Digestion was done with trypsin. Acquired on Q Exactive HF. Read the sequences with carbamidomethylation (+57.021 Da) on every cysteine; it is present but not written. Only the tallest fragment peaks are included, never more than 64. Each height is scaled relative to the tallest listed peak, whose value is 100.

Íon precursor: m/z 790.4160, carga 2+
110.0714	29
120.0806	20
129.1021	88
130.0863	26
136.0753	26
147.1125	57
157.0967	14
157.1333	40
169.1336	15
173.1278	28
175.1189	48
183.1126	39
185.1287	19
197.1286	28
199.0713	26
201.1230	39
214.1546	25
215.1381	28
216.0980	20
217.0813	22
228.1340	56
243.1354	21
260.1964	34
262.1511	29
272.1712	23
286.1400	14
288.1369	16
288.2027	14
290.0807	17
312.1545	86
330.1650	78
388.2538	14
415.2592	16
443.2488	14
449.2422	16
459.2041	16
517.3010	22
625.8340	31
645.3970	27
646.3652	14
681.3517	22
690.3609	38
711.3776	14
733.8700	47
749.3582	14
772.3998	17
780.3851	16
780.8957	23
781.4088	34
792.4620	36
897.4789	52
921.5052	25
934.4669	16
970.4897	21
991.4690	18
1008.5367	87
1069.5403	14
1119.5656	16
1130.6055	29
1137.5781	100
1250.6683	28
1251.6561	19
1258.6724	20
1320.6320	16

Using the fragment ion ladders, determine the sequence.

Neutral mass 1578.817 Da (precursor m/z 790.4160, 2+).

The y-ion series, read from the C-terminus, with a start of 19.018 (water plus a proton):
y1 147.1125: +128.0947 = K
y2 260.1964: +113.0839 = L/I
y3 388.2538: +128.0574 = Q
y4 517.3010: +129.0472 = E
y5 645.3970: +128.0960 = K
y6 792.4620: +147.0650 = F
y7 921.5052: +129.0432 = E
y8 1008.5367: +87.0315 = S
y9 1137.5781: +129.0414 = E
y10 1250.6683: +113.0902 = L/I
Remaining mass between the last y ion and MH+: 329.16 = a gap of unknown composition

Stepping through the b ions from the N-terminus, beginning from a proton (1.007):
b2 201.1230: +200.1157 = perhaps L/I + S, or T + V (order unknown)
b3 330.1650: +129.0420 = E
b4 443.2488: +113.0838 = L/I
b 1320.6320: +877.3832 = a gap of unknown composition
MH+ - H2O - last b ion: 241.18 = perhaps K + L/I (order unknown)

From these steps alone: <gap 200.1157>ELESEFKEQLK. L = Leu or Ile.

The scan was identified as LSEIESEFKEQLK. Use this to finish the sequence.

LS weighs 200.116, for the gap of 200.1157.
The peptide's calculated mass is 1578.814 Da.

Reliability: 0.99
Matched peaks:
- y(9)+, 1137.5781
- y(1)-H2O+, 129.1021
- y(8)+, 1008.5367
- b(3)-H2O+, 312.1545
- b(3)+, 330.1650
- y(1)+, 147.1125
- y(12)++, 733.8700
- b(2)-H2O+, 183.1126
- b(2)+, 201.1230
- y(11)++, 690.3609
- y(6)+, 792.4620
- parent-H2O++, 781.4088
- y(2)+, 260.1964
- y(10)++, 625.8340
- a(2)+, 173.1278
- int(EI-CO), 215.1381
- y(10)+, 1250.6683
- y(5)+, 645.3970
- y(1)-NH3+, 130.0863
- int(SE-H2O), 199.0713
- y(7)+, 921.5052
- y(4)+, 517.3010
- int(SE), 217.0813
- y(11)-H2O++, 681.3517
- int(EI), 243.1354
- immonium F, 120.0806
- y(9)-H2O+, 1119.5656
- b(11)+, 1320.6320
- b(4)+, 443.2488
- y(3)+, 388.2538